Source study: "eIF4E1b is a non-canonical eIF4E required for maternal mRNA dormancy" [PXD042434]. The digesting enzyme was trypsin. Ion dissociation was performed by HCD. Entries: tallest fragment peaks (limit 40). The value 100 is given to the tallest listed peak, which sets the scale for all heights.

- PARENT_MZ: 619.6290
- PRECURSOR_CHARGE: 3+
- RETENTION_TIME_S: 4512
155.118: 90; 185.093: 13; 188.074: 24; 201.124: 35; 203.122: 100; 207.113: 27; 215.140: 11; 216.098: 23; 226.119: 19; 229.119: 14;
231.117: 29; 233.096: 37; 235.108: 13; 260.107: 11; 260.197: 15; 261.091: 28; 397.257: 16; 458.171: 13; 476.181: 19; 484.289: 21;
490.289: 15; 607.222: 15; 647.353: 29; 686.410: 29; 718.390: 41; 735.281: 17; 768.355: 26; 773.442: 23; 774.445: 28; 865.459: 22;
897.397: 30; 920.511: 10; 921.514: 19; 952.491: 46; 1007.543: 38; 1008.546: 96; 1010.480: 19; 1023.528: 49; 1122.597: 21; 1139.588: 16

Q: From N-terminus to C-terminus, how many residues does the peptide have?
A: 16 residues.

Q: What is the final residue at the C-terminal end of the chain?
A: Lysine, K.

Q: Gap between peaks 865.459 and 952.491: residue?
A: The peaks are 87.032 apart, matching serine (S) with residue mass 87.032.

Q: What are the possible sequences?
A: METNMQVASFAYSHIK (confidence 99%)

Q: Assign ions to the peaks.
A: 260.197 is y2, 397.257 is y3, 484.289 is y4, 647.353 is y5, 718.390 is y6, 865.459 is y7, 952.491 is y8, 1023.528 is y9, 1122.597 is y10, 261.091 is b2, 476.181 is b4, 607.222 is b5, 735.281 is b6, 458.171 is b4-18, 233.096 is a2

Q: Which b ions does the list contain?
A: b2, b4, b5 and b6.

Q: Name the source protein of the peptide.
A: Vitellogenin 2 (vtg2, Q1MTC4), residues 577 to 592.

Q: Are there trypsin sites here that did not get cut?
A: Count: 0.

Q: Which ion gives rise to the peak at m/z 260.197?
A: The peak at m/z 260.197 comes from y2, that is, the last 2 residues (IK), charge 1+.